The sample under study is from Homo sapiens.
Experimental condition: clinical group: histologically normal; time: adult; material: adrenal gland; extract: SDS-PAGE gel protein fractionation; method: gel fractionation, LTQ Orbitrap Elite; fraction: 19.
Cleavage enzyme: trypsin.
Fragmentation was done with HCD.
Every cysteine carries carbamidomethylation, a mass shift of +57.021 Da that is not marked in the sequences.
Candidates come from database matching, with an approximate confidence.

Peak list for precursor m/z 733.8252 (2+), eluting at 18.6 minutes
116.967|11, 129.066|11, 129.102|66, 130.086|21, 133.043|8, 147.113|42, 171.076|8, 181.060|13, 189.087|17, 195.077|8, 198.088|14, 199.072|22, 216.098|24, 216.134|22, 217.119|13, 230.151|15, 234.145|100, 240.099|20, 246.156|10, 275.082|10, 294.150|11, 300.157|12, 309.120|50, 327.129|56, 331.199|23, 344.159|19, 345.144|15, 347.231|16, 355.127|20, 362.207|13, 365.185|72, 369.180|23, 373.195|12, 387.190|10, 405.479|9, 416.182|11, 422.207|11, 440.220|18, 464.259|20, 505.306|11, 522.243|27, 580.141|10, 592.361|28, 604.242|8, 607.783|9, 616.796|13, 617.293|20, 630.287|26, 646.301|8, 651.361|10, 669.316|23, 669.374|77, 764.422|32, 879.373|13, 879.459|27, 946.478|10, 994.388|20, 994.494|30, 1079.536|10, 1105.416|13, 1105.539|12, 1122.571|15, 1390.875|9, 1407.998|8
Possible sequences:
1. ESQQDN[+0.9840]GDKVMSK: high, 90%
2. ESQQ[+0.9840]DNGDKVMSK: very low, 5%
Same sequence; the site is what is uncertain.
Bonds covered: 8 of 12 | Protein's organism: Homo sapiens | Observed mass: 1465.636 Da
Fragment annotation, taking the likeliest candidate: 147.113 y1; 234.145 y2; 365.185 y3; 464.259 y4; 592.361 y5; 440.220 y8++; 669.316 y12++; 345.144 b3; 129.102 y1-H2O; 130.086 y1-NH3; 216.134 y2-H2O; 217.119 y2-NH3; 616.796 y11-H2O++; 199.072 b2-H2O; 327.129 b3-H2O; 189.087 a2; 344.159 int SQQ; 416.182 int N[+0.9840]GDK; 617.293 y11-H2O++ 13C